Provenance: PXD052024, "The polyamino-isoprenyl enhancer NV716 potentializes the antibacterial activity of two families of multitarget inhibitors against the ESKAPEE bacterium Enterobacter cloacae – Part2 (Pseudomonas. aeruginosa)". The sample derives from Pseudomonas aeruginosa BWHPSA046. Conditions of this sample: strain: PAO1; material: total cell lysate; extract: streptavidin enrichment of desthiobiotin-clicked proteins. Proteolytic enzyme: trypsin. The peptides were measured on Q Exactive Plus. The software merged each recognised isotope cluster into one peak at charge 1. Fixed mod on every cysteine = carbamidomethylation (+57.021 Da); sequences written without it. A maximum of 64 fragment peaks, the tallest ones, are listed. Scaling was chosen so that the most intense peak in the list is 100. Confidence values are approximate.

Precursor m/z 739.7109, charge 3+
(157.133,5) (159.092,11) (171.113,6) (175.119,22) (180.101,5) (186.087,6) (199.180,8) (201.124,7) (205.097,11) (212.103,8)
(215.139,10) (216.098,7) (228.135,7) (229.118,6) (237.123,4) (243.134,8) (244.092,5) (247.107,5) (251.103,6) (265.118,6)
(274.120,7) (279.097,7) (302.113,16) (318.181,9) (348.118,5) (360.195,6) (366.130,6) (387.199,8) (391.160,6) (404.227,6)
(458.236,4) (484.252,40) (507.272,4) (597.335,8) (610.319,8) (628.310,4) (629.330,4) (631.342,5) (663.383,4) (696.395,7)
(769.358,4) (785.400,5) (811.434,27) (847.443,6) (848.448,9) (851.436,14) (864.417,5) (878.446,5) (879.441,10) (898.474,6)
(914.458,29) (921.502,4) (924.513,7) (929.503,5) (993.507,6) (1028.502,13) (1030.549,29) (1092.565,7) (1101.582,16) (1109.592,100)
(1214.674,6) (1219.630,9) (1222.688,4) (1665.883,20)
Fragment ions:
mz,ion
175.119,y1 +R
387.199,y3 +PD
484.252,y4 +P
597.335,y5 +I
811.434,y7 +DV
924.513,y8 +L
216.098,b2 +TN
628.310,b6
Top hit: TNIGQNPDEPNLLDVIPPDR
Probability: 0.90
Modifications: none; Molecular formula: C95H153N27O34; Calculated monoisotopic mass: 2216.1073 Da; Bond coverage: 8 of 19; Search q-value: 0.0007; Source protein: Thiazole synthase (thiG, Q9I6B4); Residues: 54-73; Residues whose order the peaks leave open: T1-N2, I3-N6, P7-L12, D14-V15, P18-D19